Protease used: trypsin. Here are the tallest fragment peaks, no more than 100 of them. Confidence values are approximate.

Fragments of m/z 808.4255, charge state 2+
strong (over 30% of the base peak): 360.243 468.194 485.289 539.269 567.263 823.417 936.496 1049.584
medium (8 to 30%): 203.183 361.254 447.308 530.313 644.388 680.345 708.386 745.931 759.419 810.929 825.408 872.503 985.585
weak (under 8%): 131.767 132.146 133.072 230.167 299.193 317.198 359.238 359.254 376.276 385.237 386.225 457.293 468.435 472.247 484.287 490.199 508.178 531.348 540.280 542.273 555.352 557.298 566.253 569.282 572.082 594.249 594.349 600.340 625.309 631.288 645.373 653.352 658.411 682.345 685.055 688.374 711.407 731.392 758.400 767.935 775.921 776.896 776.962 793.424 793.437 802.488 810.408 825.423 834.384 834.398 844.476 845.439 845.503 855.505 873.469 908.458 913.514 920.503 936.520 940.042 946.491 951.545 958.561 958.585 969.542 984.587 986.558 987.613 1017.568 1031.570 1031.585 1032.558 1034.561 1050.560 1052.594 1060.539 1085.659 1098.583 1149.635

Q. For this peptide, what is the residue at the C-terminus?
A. Lysine, i.e. K.

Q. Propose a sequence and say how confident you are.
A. [+229.1629]-SC[+47.9847]VIIDNM[+15.9949]AK[+229.1629]
Confidence in the match: probable

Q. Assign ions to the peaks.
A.
b_2	468.194
y_7	1049.584
b_3	567.263
y_5	823.417
y_6	936.496
a_3	539.269
y_6-64	872.503
y_7-64	985.585
b_4	680.345
y_4-64	644.388
y_5-64	759.419
y_2	447.308
y_4	708.386
y_1	376.276
b_1	317.198
b_5	793.437
y_7-18	1031.570
y_3	594.349
y_7-17	1032.558
b_6	908.458
y_1-17	359.254